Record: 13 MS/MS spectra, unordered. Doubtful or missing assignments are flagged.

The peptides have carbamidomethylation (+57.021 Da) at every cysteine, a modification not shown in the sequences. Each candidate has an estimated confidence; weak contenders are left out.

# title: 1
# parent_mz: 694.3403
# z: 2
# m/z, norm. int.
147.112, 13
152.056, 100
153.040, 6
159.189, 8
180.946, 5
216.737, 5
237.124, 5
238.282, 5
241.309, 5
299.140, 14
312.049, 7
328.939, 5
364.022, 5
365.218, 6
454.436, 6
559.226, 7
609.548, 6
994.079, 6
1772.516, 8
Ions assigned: none made
Top candidate: unassigned

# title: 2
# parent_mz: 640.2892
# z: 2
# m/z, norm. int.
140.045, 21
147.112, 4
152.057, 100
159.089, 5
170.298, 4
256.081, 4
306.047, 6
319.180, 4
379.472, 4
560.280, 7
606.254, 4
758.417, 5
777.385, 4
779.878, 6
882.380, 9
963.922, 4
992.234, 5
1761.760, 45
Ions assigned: none made
Top candidate: unidentified

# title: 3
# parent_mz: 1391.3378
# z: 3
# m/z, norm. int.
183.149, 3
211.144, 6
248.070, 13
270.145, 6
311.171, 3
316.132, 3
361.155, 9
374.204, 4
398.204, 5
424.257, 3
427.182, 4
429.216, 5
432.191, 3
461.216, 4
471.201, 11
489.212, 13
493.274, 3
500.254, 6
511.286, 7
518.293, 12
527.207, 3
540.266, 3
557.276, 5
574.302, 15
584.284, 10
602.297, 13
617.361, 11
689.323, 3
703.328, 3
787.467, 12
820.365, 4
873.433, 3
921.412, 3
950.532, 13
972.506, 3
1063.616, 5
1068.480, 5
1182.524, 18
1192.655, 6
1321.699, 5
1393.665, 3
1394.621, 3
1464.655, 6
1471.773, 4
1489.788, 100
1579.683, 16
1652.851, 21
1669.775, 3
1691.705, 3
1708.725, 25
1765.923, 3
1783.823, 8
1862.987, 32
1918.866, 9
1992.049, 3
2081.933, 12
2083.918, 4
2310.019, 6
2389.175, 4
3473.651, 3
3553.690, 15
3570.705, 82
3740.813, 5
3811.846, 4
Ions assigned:
183.149	internal LP-CO
211.144	internal LP
248.070	b2
361.155	b3
374.204	internal PLY
427.182	internal PAEE
432.191	b4
461.216	a5
471.201	b5-H2O
489.212	b5
518.293	y5
527.207	internal PNADE
540.266	internal PAEEI
574.302	a6
584.284	b6-H2O
602.297	b6
617.361	y6
689.323	internal PPVEEH
703.328	internal PAEEIY
787.467	y8
950.532	y9
1063.616	y10
1192.655	y11
1321.699	y12
1471.773	y14-H2O
1489.788	y14
1652.851	y15
1669.775	b15
1765.923	y16
1783.823	b16
1862.987	y17
2310.019	b21
2389.175	y22
3473.651	y31
3553.690	y32-NH3
3570.705	y32
3740.813	y34
3811.846	y35
Top candidate: SCIAGLPPVEEHMTFNPNADEPLYPAEEIYGIVGSNLK
Posterior probability: 99%
Close rivals: none in contention
Molecular formula: C186H283N45O60S2 | Mass error: -0.1 ppm

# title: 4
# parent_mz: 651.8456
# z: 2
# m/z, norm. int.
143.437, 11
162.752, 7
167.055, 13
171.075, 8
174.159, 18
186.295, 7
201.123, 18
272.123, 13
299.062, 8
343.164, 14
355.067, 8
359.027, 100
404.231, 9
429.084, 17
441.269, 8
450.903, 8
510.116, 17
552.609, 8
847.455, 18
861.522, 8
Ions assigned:
201.123	b2
847.455	y7
Top candidate: VTASPQSLCALR
Posterior probability: 60%
Close rivals: anything else (confidence 40%)

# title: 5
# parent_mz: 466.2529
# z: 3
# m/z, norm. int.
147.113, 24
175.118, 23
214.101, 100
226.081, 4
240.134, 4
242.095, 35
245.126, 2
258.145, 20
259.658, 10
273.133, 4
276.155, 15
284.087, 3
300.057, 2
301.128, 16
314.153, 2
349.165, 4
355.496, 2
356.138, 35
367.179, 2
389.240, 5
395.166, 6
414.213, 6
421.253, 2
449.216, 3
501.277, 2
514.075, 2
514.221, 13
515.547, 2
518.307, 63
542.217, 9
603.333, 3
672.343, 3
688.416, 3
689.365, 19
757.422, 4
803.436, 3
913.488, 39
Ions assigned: none made
Top candidate: no peptide assigned

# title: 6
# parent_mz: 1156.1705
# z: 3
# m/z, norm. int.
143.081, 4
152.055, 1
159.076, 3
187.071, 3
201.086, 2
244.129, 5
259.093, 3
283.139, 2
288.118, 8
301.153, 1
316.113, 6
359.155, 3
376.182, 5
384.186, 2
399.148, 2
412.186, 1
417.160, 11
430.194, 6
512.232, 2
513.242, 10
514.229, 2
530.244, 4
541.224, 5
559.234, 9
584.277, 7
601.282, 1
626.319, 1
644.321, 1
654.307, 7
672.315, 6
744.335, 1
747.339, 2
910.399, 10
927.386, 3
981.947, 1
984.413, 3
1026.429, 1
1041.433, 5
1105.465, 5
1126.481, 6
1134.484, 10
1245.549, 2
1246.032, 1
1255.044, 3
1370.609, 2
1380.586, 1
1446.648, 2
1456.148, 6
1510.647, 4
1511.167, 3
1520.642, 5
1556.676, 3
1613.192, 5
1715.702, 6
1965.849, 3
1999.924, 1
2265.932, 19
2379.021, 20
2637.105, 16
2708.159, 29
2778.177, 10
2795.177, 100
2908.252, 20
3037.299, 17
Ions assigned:
143.081	b2
159.076	internal TG
187.071	internal GE
201.086	internal AE
244.129	b3
259.093	internal EE
283.139	b4-H2O
288.118	internal TGE
301.153	b4
316.113	internal GEE
359.155	y3-NH3
376.182	y3
412.186	b5-H2O
417.160	internal TGEE
430.194	b5
513.242	y4
541.224	b6-H2O
559.234	b6
584.277	y5
644.321	a7
654.307	b7-H2O
672.315	b7
747.339	y6
910.399	y7
1126.481	y9
1245.549	y23-H2O++
1246.032	y23-NH3++
1510.647	y28-NH3++
1715.702	y15
1965.849	y17
2265.932	y21
2379.021	y22
2637.105	y24
2708.159	y25
2778.177	y26-NH3
2795.177	y26
2908.252	y27
3037.299	y28
Top candidate: AATGEEISAEELGGADLHCGESGVTDYYAHNDK
Posterior probability: 99%
Close rivals: none in contention
Molecular formula: C144H216N40O58S | Mass error: -0.2 ppm

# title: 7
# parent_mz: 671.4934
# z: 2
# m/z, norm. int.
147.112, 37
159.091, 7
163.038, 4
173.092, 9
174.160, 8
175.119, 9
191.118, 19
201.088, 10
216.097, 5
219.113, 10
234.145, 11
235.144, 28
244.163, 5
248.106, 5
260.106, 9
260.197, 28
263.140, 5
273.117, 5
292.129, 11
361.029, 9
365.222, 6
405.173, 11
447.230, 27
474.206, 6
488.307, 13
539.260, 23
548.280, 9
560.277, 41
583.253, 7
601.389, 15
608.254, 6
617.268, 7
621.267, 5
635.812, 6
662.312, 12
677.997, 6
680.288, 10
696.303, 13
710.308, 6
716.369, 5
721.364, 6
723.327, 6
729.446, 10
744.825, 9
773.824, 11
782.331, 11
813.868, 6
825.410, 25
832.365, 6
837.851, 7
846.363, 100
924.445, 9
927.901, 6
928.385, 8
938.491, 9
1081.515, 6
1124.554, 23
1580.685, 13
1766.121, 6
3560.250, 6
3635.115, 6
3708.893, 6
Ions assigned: none made
Top candidate: unknown

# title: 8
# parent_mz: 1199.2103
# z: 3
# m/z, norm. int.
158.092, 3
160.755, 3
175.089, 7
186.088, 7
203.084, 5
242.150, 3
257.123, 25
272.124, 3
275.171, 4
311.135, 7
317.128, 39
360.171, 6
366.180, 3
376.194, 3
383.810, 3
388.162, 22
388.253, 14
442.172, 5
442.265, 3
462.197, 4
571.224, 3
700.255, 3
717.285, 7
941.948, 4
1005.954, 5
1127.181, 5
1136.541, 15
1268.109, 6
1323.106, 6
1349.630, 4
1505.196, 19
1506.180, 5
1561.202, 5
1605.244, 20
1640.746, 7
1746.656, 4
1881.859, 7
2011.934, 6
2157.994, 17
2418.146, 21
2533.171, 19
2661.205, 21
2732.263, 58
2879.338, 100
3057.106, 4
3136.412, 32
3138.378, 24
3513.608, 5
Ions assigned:
158.092	internal AN-CO
175.089	a2
186.088	internal AN
203.084	b2
242.150	internal LQ
257.123	internal ANA
272.124	internal AAE
275.171	y2
317.128	b3
360.171	a4
388.162	b4
388.253	y3
442.172	b5-NH3
462.197	internal FAQD
571.224	b6-NH3
700.255	b7-NH3
717.285	b7
1005.954	y17++
1881.859	y16
2157.994	y18
2418.146	y20
2533.171	y21
2661.205	y22
2732.263	y23
2879.338	y24
Top candidate: MANAAEEFAQDFIFESGDTQFIDRETEDLQK
Posterior probability: 90%
Close rivals: none in contention
Molecular formula: C156H231N39O57S | Mass error: -0.2 ppm

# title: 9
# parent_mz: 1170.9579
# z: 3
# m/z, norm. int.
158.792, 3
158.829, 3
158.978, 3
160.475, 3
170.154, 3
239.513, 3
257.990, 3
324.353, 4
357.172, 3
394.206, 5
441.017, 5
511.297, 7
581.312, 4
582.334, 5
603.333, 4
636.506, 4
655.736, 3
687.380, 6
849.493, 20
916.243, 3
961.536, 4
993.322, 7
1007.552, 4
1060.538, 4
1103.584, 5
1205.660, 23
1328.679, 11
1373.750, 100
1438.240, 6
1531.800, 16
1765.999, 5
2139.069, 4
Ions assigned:
394.206	b5
511.297	y5
582.334	y6
603.333	y13++
687.380	y15++
849.493	y9
1007.552	y11
1205.660	y13
1373.750	y15
Top candidate: GPAPAAATPARPAAQPGNVNVAGTPAPTGTPAVAPAAPR
Posterior probability: 60%
Close rivals: anything else (confidence 40%)

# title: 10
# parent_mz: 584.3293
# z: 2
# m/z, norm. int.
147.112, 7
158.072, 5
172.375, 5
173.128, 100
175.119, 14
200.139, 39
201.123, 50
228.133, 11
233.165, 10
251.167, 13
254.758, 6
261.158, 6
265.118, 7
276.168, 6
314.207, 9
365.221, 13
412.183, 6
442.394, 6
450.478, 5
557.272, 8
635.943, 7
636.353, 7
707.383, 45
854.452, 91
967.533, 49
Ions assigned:
173.128	a2
175.119	y1
201.123	b2
233.165	internal IF-CO
261.158	internal IF
314.207	b3
707.383	y6
854.452	y7
967.533	y8
Top candidate: SIIFANYIAR
Posterior probability: 90%
Close rivals: none in contention
Molecular formula: C55H86N14O14 | Mass error: -0.6 ppm

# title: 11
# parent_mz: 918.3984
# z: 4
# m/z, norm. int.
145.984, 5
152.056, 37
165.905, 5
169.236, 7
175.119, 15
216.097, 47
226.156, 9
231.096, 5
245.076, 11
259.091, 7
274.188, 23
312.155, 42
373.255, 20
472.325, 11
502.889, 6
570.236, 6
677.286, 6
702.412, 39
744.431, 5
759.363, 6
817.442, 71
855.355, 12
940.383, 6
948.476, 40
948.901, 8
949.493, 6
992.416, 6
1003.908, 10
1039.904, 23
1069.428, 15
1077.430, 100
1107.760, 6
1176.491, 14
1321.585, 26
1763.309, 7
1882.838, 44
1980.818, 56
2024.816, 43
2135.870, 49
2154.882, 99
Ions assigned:
175.119	y1
226.156	internal PK
231.096	a2
245.076	internal DE
259.091	b2
274.188	y2
312.155	internal PVD
373.255	y3
472.325	y4
570.236	internal PVDEE
702.412	y6
759.363	y13++
817.442	y7
855.355	b15++
948.476	y8
1003.908	b18-H2O++
1077.430	b19++
1321.585	y11
2024.816	b18
2135.870	b19-H2O
Top candidate: EESVSPKPDETHEEDADEEPVDEEMDTEVVVR
Posterior probability: 90%
Close rivals: none in contention
Molecular formula: C150H232N38O67S | Mass error: +0.3 ppm

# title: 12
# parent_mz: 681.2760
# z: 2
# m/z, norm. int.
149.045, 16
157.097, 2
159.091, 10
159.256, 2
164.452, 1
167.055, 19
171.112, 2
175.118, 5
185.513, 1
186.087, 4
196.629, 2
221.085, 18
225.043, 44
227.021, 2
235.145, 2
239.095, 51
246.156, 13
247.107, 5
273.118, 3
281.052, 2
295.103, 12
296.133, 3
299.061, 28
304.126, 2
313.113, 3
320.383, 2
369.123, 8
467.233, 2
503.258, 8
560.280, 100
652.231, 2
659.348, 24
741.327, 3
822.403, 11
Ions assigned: none made
Top candidate: unknown

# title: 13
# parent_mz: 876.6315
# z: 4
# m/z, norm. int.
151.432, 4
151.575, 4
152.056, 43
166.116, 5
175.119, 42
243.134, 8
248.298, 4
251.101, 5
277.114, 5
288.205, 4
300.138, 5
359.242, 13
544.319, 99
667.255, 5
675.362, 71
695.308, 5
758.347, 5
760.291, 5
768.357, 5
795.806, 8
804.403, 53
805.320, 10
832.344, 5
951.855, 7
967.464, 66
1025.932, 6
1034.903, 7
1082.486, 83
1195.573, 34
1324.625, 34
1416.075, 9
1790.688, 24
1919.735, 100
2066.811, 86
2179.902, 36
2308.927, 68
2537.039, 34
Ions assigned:
175.119	y1
243.134	internal LE
288.205	y2
300.138	b5-NH3++
359.242	y3
544.319	y5
667.255	b11++
675.362	y6
795.806	b13++
804.403	y7
951.855	b16-NH3++
967.464	y8
1082.486	y9
1195.573	y10
1324.625	y11
1790.688	b15
1919.735	b16
2066.811	b17
2179.902	b18
2308.927	b19
2537.039	b21
Top candidate: SKDERNEDEDDEQAEEFLELDYEMGQAIR
Posterior probability: 99%
Close rivals: none in contention
Molecular formula: C144H219N39O61S | Mass error: +0.4 ppm

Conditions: Taxonomy: Caenorhabditis elegans. Whole-worm lysate pulldown with biotinylated modified RNA baits; TCEP reduction, iodoacetamide alkylation, Lys-C/trypsin digestion, C18 desalting; nano RP-LC (50 cm EASY-Spray C18, 4 h gradient) on Q Exactive, DDA top-15 HCD; MaxQuant, iBAQ. Protein cleavage by trypsin. The instrument in this experiment was Q Exactive. Processing: isotope clusters collapsed and converted to charge 1; other peaks left as measured.